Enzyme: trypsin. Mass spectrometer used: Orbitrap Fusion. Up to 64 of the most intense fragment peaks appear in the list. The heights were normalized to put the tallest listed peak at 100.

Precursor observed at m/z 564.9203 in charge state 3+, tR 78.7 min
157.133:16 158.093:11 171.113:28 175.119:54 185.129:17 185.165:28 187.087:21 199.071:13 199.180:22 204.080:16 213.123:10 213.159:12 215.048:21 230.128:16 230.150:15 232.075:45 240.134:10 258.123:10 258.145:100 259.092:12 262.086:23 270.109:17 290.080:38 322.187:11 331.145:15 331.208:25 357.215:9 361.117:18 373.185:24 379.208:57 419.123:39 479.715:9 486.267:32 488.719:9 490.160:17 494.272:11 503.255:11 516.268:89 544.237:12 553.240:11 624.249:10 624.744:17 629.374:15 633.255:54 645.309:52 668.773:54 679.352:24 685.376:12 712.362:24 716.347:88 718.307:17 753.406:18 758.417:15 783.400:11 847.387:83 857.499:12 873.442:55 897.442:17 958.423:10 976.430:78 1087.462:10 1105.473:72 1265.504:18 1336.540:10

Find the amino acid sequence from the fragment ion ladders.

Given a precursor m/z of 564.9203 and a charge of 3+, the neutral mass equals 1691.739 Da.

y series, C-terminal residue first, counted from water plus a proton (19.018):
y1 175.119: +156.101 = R
y2 322.187: +147.068 = F
y3 379.208: +57.021 = G
y4 516.268: +137.060 = H
y5 645.309: +129.041 = E
y6 716.347: +71.038 = A
y7 847.387: +131.040 = M
y8 976.430: +129.043 = E
y9 1105.473: +129.043 = E
y10 1265.504: +160.031 = C(+57.02)
y11 1336.540: +71.036 = A
Subtract the last y ion from the whole peptide (MH+): 356.21 = unidentified residues

b series, N-terminal end first, starting from the mass of a proton (1.007):
b? 258.145: +257.138 = a gap (could be E + K, or R + T, in either order)
b? 357.215: +99.070 = V

What the steps support is [gap 257.138]VAC[+57.0215]EEMAEHGFR; they leave the rest open.

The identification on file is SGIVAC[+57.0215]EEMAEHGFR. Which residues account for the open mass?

257.138 Da is SGI, whose residues add up to 257.138.
Peptide mass: 1691.740 Da (calculated).

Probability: 99%
Peak annotations: y(1)-NH3 = 158.09, int. GI = 171.11, y(1) = 175.12, int. IV-CO = 185.17, int. AC[+57.0215]-CO = 204.08, int. IV = 213.16, a(3) = 230.15, int. AC[+57.0215] = 232.08, b(3)-H2O = 240.13, b(3) = 258.15, int. EE = 259.09, int. C[+57.0215]E-CO = 262.09, int. C[+57.0215]E = 290.08, y(2) = 322.19, int. VAC[+57.0215] = 331.15, b(4) = 357.22, int. AC[+57.0215]E = 361.12, y(3) = 379.21, int. C[+57.0215]EE = 419.12, y(8)-H2O^2 = 479.72, y(8)^2 = 488.72, int. AC[+57.0215]EE = 490.16, y(4) = 516.27, y(9)-H2O^2 = 544.24, y(9)^2 = 553.24, y(10)-H2O^2 = 624.25, y(10)-NH3^2 = 624.74, y(10)^2 = 633.26, y(5) = 645.31, y(11)^2 = 668.77, y(6) = 716.35, y(12)^2 = 718.31, y(7) = 847.39, y(8)-H2O = 958.42, y(8) = 976.43, y(9)-H2O = 1087.46, y(9) = 1105.47, y(10) = 1265.50, y(11) = 1336.54
Looks chimeric with: RTDLPEANLNATFAR (3+), giving b(3) = 373.19, b(4) = 486.27, y(4) = 494.27, y(6) = 679.35, b(6) = 712.36, b(7) = 783.40, b(8) = 897.44